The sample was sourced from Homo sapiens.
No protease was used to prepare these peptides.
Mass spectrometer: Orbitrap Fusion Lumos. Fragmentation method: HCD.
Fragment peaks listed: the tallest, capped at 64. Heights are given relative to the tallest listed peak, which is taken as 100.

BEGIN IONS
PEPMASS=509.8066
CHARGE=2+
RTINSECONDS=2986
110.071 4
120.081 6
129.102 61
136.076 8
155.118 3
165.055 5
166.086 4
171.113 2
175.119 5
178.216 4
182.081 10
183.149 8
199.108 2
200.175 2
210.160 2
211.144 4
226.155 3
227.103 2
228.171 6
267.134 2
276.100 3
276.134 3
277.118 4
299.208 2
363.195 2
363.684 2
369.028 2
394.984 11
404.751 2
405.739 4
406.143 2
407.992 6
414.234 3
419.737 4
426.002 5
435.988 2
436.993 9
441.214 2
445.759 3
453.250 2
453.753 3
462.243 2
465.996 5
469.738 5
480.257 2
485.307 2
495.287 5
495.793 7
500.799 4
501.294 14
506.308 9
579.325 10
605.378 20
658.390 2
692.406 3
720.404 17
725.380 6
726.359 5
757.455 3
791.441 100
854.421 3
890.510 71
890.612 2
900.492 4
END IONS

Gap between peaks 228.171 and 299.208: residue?
A residue mass of 71.037, that of alanine (A), matches the observed gap of 71.037.

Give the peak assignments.
175.12 y1 +R | 506.31 y4 +FLA | 605.38 y5 +V | 720.40 y6 +D | 791.44 y7 +A | 890.51 y8 +V | 445.76 y8^2+ | 228.17 b2 +KV | 299.21 b3 +A | 414.23 b4 +D | 210.16 b2-H2O | 211.14 b2-NH3 | 199.11 b4-NH3^2+ | 200.18 a2 | 500.80 parent-H2O^2+ | 501.29 parent-NH3^2+ | 171.11 int. VA | 120.08 immonium F

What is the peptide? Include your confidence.
KVADVFLAR
Probability correct: 99%

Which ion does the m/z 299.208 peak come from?
At m/z 299.208: b3, corresponding to the first 3 residues (KVA), charge 1+.

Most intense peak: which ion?
m/z 791.441 corresponds to y7, i.e. the last 7 residues (ADVFLAR), charge 1+.

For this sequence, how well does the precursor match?
The deviation from the calculated m/z of 509.8058 is +1.5 ppm.